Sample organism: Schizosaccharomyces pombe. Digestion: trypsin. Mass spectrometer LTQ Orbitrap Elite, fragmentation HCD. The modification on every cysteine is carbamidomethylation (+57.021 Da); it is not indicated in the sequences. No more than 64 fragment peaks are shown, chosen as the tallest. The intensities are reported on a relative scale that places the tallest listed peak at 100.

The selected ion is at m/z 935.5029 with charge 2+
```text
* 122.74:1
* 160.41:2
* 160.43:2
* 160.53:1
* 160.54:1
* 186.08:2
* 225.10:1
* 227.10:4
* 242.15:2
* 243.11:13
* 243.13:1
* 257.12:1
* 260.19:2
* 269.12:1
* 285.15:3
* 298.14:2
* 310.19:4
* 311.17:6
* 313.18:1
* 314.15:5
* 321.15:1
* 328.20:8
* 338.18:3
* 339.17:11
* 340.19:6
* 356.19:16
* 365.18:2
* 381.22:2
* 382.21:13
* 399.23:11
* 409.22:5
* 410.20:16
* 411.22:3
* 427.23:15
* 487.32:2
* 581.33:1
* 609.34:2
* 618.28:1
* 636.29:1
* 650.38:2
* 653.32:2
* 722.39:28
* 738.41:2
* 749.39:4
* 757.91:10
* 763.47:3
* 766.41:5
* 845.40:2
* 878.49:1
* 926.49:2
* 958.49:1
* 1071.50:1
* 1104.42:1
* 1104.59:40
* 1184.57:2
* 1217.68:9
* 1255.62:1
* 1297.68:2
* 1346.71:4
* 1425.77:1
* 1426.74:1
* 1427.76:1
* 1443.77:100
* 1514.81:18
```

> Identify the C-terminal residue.
Lysine, K.

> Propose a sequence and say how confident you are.
#1 ANGLAPELPEDLYNLIK	secure

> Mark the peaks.
1443.77 y12 | 1104.59 y9 | 722.39 y12²⁺ | 1514.81 y13 | 410.20 b5-NH3 | 356.19 b4 | 427.23 b5 | 243.11 b3 | 399.23 a5 | 339.17 b4-NH3 | 757.91 y13²⁺ | 1217.68 y10 | 328.20 a4 | 340.19 internal-PEL | 766.41 b8 | 409.22 b5-H2O | 227.10 internal-PE | 749.39 b8-NH3 | 1346.71 y11 | 285.15 internal-NGL | 411.22 internal-LAPE | 763.47 y6 | 338.18 b4-H2O | 926.49 p-H2O²⁺ | 242.15 internal-GLA | 653.32 b7 | 186.08 b2 | 609.34 y10²⁺ | 298.14 internal-APE | 260.19 y2 | 487.32 y4 | 650.38 y5 | 738.41 a8 | 225.10 b3-H2O | 636.29 b7-NH3 | 1426.74 y12-NH3 | 1425.77 y12-H2O | 878.49 y7

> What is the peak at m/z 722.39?
The peak at m/z 722.39 comes from y12²⁺, that is, the last 12 residues (PELPEDLYNLIK), charge 2+.